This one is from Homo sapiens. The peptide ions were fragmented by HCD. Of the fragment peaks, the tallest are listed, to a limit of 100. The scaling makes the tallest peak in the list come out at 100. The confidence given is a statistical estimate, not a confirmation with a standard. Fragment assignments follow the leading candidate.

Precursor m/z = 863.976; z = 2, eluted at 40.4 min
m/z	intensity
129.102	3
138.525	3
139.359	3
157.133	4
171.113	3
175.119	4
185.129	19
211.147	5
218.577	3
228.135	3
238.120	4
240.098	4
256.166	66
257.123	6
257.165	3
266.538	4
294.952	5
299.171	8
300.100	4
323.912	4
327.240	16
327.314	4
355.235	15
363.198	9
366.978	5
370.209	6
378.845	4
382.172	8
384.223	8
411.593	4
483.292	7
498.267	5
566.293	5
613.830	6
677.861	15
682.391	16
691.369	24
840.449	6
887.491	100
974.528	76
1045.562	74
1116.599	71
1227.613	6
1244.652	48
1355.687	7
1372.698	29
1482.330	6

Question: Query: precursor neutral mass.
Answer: 1725.937 Da. Working: subtract the proton mass 1.00728 from the m/z, then multiply by 2.

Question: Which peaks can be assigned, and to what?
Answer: y9 887.491 | y10 974.528 | y11 1045.562 | y12 1116.599 | b3 256.166 | y13 1244.652 | y14 1372.698 | y7 691.369 | b2 185.129 | b7 682.391 | a4 327.240 | b4 355.235 | y14-H2O^2 677.861 | y3 363.198 | internal-AVQ 299.171 | y14-NH3 1355.687 | b5 483.292 | b9 840.449 | y13-NH3 1227.613 | y13-H2O^2 613.830 | internal-QQ 257.123 | a2 157.133 | y1 175.119 | internal-VQ 228.135 | internal-AV 171.113

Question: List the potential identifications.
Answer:
- ALAVQQAASPVGSALSTR, very strong, 99%